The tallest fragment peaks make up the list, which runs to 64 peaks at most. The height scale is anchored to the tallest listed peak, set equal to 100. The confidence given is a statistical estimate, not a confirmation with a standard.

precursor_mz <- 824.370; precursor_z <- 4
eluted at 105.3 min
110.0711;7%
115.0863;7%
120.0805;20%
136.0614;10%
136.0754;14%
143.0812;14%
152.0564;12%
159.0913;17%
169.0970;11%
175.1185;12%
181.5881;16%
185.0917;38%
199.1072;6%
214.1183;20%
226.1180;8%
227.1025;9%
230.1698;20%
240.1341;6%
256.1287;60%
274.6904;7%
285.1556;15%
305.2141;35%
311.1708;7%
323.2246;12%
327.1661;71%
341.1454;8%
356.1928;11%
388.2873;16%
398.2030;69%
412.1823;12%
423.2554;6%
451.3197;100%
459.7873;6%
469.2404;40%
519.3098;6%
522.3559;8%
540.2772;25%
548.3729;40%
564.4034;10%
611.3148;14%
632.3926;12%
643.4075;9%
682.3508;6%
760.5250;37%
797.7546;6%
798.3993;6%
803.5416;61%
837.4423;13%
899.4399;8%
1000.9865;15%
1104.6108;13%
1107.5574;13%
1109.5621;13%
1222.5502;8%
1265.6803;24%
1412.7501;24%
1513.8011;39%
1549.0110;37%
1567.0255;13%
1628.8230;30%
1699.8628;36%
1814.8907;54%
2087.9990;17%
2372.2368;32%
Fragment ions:
y1 451.32
b4 327.17
b5 398.20
y4 803.54
b3 256.13
y13 1814.89
b6 469.24
y10 1513.80
b2 185.09
y12 1699.86
whole tag 305.21
y11 1628.82
b7 540.28
y9 1412.75
y8 1265.68
internal AAA 214.12
immonium F 120.08
immonium W 159.09
y15 2088.00
y14^2 1000.99
internal AAAA 285.16
internal AA 143.08
b8 611.31
y13-17^2 899.44
y19-98^2 1222.55
internal AA-28 115.09
y5^2 459.79
b9 682.35
Possible sequences:
#1 (ac)-AAAAAAAAAAGDS(ph)DSWDADTFSMEDPVRK(tmtpro) (uncertain)
#2 (ac)-AAAAAAAAAAGDSDS(ph)WDADTFSMEDPVRK(tmtpro) (uncertain)
Same sequence; the site is what is uncertain.
Precursor neutral mass: 3293.451 Da

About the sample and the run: The sample comes from Mus musculus. The protease here was trypsin. Instrument | Orbitrap Fusion Lumos.